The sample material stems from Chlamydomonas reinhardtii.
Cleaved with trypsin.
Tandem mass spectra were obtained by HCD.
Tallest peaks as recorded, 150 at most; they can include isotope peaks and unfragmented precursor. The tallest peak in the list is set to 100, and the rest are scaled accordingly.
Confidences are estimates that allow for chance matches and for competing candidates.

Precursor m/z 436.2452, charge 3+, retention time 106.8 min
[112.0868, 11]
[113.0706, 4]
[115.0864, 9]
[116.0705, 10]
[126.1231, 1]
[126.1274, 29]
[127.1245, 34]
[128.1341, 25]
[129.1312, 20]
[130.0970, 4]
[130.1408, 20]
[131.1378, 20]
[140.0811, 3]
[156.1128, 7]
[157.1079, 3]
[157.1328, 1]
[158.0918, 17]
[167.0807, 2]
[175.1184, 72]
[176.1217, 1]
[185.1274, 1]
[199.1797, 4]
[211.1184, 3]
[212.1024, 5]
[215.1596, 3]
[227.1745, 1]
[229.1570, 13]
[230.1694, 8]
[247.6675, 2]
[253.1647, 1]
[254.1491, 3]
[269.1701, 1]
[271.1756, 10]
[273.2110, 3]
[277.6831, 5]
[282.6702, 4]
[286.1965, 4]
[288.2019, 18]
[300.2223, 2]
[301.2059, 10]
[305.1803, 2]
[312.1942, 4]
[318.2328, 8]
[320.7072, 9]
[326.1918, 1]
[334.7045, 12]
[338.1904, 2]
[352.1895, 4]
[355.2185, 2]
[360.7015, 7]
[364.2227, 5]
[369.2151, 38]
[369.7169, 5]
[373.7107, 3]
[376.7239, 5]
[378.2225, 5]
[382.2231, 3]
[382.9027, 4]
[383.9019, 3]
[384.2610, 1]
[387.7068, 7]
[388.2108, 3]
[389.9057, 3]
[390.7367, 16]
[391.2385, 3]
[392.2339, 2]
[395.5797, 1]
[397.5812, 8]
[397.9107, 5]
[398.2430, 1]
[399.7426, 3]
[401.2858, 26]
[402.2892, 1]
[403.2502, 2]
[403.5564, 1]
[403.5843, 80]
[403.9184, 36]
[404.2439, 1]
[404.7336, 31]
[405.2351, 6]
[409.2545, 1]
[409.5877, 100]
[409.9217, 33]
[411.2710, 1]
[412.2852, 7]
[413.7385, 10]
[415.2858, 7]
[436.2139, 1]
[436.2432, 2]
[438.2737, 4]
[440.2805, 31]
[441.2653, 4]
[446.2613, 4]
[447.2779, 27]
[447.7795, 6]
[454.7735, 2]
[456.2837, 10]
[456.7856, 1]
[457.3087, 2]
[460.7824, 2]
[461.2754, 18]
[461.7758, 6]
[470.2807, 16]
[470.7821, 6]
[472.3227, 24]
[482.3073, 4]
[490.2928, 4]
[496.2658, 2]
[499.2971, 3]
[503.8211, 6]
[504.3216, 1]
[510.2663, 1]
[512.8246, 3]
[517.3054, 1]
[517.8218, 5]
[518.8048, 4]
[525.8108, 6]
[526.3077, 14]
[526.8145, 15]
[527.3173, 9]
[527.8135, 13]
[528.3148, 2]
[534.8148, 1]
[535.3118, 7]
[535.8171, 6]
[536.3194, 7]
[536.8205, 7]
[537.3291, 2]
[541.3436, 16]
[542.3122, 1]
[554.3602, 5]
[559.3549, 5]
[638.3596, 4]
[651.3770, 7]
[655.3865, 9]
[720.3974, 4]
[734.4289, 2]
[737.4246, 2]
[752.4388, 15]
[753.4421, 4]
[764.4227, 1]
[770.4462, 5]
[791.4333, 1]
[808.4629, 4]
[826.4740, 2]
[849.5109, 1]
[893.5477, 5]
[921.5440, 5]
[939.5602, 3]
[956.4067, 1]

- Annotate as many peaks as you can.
  175.1184 y1 +R, 288.2019 y2 +L, 401.2858 y3 +L, 472.3227 y4 +A, 301.2059 b1 +[TMT6plex]-A, 457.3087 b2 +R, 229.1570 b2++, 554.3602 b3 +P, 277.6831 b3++, 334.7045 b4++ +N, 510.2663 b7++ +S[Phospho]AL, 157.1079 y1-H2O, 158.0918 y1-NH3, 271.1756 y2-NH3, 384.2610 y3-NH3, 541.3436 y5-H3PO4, 655.3865 y6-H3PO4, 752.4388 y7-H3PO4, 376.7239 y7-H3PO4++, 454.7735 y8-H3PO4++, 440.2805 b2-NH3, 269.1701 b3-NH3++, 651.3770 b4-NH3, 326.1918 b4-NH3++, 737.4246 b5-H3PO4, 369.2151 b5-H3PO4++, 808.4629 b6-H3PO4, 404.7336 b6-H3PO4++, 921.5440 b7-H3PO4, 461.2754 b7-H3PO4++, 517.8218 b8-H3PO4++, 273.2110 a1, 403.5843 prec-H3PO4+++, 436.2432 prec+++, 157.1328 internal-AL-CO, 185.1274 internal-AL, 199.1797 internal-LL-CO, 212.1024 internal-PN, 227.1745 internal-LL, 112.0868 R-NH3 immonium, 230.1694 tag ion, 126.1231 reporter, 126.1274 reporter, 127.1245 reporter, 128.1341 reporter, 129.1312 reporter, 130.1408 reporter, 131.1378 reporter, 176.1217 y1 M+1, 369.7169 b5-H3PO4++ M+1, 402.2892 y3 M+1, 403.9184 prec-H3PO4+++ M+1, 405.2351 b6-H3PO4++ M+1, 461.7758 b7-H3PO4++ M+1, 753.4421 y7-H3PO4 M+1

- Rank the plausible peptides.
  [TMT6plex]-ARPNS[Phospho]ALLR
Estimated confidence: 99%
Competing matches: -

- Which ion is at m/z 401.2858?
  Ion y3 is the peak at m/z 401.2858: the last 3 residues (LLR), charge 1+.

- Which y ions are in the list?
  y1, y2, y3 and y4.